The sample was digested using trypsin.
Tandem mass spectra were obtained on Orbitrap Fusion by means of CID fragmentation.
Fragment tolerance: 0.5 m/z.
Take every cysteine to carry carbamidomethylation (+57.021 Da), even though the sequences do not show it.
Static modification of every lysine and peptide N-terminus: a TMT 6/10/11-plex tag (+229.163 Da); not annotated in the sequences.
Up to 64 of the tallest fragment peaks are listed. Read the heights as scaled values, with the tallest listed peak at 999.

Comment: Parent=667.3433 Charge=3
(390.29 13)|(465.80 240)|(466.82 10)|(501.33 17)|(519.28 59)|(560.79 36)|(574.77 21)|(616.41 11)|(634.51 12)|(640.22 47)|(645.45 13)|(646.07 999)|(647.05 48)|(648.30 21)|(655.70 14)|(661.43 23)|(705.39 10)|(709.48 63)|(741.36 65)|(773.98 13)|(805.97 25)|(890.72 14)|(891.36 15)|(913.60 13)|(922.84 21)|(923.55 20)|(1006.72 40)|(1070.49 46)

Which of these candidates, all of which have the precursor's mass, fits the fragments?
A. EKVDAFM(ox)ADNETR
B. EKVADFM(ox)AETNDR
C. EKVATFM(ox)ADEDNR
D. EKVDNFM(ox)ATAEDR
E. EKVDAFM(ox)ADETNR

Answer: E

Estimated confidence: 99%
Fragment annotation: 465.80: b4(2+); 519.28: y4; 574.77: b6(2+); 661.43: p-18(3+); 705.39: y6; 741.36: b9(2+); 805.97: b10(2+); 1070.49: y9